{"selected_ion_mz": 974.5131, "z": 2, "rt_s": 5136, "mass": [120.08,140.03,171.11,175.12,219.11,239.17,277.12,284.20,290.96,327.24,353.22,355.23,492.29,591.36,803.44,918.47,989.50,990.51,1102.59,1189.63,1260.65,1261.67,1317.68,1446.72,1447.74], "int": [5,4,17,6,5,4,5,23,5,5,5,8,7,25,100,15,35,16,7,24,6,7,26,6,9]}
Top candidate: VALAFEGASLADPDVFAVR (0.99)
Molecular formula: C89H138N22O27 | Theoretical neutral mass: 1947.0102 Da | Precursor mass error: +0.8 ppm | Explained intensity: 89% | Backbone bonds with an ion: 14 of 18 | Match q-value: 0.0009
Identified fragments: 803.44 y7; 989.50 y9; 1317.68 y13; 591.36 y5; 1189.63 y11; 284.20 b3; 171.11 b2; 918.47 y8; 355.23 b4; 492.29 y4; 1102.59 y10; 1261.67 y12+i; 1446.72 y14; 175.12 y1; 1260.65 y12; 327.24 a4; 120.08 immonium F; 219.11 int(AF); 277.12 int(FE)

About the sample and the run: The sample: organism: Medusavirus; material: purified virus particles; extract: whole virion proteins, tryptic digest; genome: AP018495. Proteins were proteolysed with trypsin. The instrument in this experiment was Q Exactive Plus.